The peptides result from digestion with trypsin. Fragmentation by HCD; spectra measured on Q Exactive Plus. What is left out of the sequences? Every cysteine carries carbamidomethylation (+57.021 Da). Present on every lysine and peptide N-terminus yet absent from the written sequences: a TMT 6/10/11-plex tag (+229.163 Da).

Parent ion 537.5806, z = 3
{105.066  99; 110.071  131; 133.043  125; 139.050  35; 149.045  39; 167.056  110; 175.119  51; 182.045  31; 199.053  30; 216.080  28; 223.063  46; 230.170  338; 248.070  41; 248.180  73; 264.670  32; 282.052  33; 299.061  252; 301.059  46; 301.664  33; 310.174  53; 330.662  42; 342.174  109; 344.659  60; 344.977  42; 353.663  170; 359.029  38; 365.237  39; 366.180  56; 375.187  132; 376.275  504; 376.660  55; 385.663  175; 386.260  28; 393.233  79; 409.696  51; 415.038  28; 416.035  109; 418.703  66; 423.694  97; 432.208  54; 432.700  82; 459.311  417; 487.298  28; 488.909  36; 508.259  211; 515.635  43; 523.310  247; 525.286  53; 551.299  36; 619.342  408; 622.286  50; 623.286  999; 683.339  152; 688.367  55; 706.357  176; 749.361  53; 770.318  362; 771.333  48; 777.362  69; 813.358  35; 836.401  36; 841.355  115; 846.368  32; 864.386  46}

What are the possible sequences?
* YDDM[+15.9949]ASCM[+15.9949]K, almost certain

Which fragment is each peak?
133.043 immonium C(cam) | 230.170 intact tag | 310.174 y3-CH4SO++ | 342.174 y3++ | 365.237 a1 | 376.275 y1 | 393.233 b1 | 459.311 y2-CH4SO | 508.259 b2 | 523.310 y2 | 619.342 y3-CH4SO | 623.286 b3 | 683.339 y3 | 770.318 b4 | 777.362 b5-CH4SO | 813.358 a5 | 841.355 b5 | 864.386 b6-CH4SO

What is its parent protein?
14-3-3 protein zeta (YWHAZ, Q5ZKC9), residues 19 to 27.

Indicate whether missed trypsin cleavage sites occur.
It has none.